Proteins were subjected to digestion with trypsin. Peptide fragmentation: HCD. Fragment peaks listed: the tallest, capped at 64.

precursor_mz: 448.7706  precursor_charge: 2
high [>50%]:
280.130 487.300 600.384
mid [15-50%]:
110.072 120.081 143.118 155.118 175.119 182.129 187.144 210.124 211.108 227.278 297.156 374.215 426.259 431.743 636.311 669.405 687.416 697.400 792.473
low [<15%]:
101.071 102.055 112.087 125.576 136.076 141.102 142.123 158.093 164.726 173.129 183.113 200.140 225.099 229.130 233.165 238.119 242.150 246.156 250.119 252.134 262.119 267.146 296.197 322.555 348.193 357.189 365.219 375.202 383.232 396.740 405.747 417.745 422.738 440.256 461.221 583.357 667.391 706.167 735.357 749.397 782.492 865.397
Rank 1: no confident match